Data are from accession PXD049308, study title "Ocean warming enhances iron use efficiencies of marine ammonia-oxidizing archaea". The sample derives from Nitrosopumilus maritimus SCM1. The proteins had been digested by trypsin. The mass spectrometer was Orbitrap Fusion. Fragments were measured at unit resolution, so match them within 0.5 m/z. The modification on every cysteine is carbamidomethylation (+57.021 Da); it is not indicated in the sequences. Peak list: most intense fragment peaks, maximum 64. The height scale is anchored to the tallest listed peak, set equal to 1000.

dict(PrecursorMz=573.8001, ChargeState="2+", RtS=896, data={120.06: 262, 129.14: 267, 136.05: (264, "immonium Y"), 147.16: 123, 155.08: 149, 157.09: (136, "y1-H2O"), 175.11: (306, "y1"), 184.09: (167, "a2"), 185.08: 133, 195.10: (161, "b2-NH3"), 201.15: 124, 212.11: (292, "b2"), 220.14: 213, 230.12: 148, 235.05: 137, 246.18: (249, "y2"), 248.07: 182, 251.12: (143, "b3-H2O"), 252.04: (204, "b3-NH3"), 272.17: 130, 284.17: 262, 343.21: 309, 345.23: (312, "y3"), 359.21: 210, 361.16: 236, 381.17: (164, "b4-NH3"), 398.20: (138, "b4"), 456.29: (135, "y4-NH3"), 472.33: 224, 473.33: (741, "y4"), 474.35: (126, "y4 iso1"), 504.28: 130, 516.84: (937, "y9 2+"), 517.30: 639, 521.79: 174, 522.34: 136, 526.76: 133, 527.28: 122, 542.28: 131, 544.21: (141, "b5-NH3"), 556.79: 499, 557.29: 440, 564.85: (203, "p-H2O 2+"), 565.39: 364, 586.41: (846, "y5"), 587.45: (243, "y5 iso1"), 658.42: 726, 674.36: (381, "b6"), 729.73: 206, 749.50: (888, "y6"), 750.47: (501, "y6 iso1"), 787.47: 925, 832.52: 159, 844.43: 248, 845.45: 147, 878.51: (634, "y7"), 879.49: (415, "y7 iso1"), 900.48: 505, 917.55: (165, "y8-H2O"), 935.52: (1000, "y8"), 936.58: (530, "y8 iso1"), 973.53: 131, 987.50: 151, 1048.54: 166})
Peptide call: NPGEYIQVAR
Reliability: secure, 99%
Modifications: none | Molecular formula: C50H79N15O16 | Error: +2.4 ppm | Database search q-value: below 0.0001 | Source protein: Pyridoxal-5'-phosphate-dependent protein beta subunit (Nmar_1517, A9A4V9)